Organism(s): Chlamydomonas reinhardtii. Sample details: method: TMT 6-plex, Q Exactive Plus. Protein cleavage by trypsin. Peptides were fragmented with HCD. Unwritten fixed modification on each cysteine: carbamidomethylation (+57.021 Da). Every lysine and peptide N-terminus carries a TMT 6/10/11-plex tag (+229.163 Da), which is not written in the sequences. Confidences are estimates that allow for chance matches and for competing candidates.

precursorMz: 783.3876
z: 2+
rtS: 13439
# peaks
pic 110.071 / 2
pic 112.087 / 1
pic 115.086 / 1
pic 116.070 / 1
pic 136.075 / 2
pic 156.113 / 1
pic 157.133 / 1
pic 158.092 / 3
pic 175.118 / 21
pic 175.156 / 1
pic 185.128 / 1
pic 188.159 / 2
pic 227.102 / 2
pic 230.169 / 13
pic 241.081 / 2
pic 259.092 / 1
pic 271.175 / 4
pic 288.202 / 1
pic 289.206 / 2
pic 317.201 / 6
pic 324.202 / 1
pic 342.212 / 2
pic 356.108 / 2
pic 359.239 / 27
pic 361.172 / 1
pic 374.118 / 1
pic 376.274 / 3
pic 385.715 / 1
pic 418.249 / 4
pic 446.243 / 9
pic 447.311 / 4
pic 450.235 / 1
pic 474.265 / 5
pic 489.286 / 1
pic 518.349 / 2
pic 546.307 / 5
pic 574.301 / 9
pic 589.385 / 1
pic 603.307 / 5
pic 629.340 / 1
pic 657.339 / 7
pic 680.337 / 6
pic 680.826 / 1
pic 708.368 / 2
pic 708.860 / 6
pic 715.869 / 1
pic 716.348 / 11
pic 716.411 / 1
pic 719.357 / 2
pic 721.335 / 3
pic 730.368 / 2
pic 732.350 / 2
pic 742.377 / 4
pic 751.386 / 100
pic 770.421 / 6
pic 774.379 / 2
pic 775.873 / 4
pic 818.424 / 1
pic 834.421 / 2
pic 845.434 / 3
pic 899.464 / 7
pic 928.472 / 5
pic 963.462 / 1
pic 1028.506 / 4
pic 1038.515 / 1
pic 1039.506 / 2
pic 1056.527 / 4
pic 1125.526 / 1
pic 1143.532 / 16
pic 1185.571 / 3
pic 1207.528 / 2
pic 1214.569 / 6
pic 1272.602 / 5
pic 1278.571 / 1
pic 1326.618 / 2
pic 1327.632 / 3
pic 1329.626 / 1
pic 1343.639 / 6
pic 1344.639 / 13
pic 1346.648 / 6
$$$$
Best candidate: SEQM(+15.99)LEEDALR (0.99)
Modified residues: oxidation on M4
Chemical formula: C61[13C]4H109N16[15N]O25S
Theoretical neutral mass: 1564.7606 Da
Precursor mass error: +0.0 ppm
Explained intensity: 72%
Precursor neutral mass: 1564.761 Da
Order not fixed by the main ion series: none
Matched peaks: 112.087 R-NH3 immonium, 158.092 y1-NH3, 175.118 y1, 230.169 whole tag, 271.175 y2-NH3, 288.202 y2, 289.206 a1, 317.201 b1, 342.212 y3-NH3, 356.108 internal EED-H2O, 359.239 y3, 374.118 internal EED, 418.249 a2, 446.243 b2, 474.265 y4, 546.307 a3, 574.301 b3, 603.307 y5, 657.339 b4-CH4SO, 721.335 b4, 732.350 y6, 751.386 parent-CH4SO^2, 770.421 b5-CH4SO, 774.379 parent-H2O^2, 834.421 b5, 845.434 y7, 899.464 b6-CH4SO, 928.472 y8-CH4SO, 963.462 b6, 1028.506 b7-CH4SO, 1056.527 y9-CH4SO, 1143.532 b8-CH4SO, 1185.571 y10-CH4SO, 1207.528 b8, 1214.569 b9-CH4SO, 1278.571 b9